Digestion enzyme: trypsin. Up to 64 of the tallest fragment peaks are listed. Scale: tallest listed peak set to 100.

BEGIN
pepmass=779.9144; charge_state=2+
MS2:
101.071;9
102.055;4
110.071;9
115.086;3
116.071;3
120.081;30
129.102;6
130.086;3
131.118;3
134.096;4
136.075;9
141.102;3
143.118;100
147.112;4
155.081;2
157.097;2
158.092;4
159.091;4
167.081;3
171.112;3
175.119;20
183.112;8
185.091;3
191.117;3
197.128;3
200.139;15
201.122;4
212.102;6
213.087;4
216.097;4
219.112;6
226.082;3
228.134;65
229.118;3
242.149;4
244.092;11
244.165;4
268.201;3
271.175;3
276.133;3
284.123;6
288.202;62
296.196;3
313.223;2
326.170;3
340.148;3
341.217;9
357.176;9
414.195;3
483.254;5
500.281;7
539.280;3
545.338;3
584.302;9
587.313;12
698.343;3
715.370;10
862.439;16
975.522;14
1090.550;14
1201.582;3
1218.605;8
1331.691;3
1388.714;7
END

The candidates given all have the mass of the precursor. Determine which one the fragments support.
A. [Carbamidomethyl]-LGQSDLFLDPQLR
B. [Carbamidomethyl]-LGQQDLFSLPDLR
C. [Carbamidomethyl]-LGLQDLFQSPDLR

C, that is, [Carbamidomethyl]-LGLQDLFQSPDLR.

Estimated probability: 0.90
Assignments:
- 101.071: imm. Q
- 120.081: imm. F
- 143.118: a1
- 157.097: internal-SP-28
- 158.092: y1-17
- 167.081: internal-SP-18
- 171.112: b1
- 175.119: y1
- 185.091: internal-SP
- 200.139: a2
- 201.122: internal-DL-28
- 213.087: internal-PD
- 216.097: internal-QS
- 228.134: b2
- 229.118: internal-DL
- 242.149: internal-LQ
- 244.092: internal-QD
- 271.175: y2-17
- 276.133: internal-FQ
- 288.202: y2
- 313.223: a3
- 326.170: internal-PDL
- 341.217: b3
- 357.176: internal-LQD
- 414.195: internal-GLQD
- 483.254: y4-17
- 500.281: y4
- 584.302: b5
- 587.313: y5
- 698.343: y6-17
- 715.370: y6
- 862.439: y7
- 975.522: y8
- 1090.550: y9
- 1201.582: y10-17
- 1218.605: y10
- 1331.691: y11
- 1388.714: y12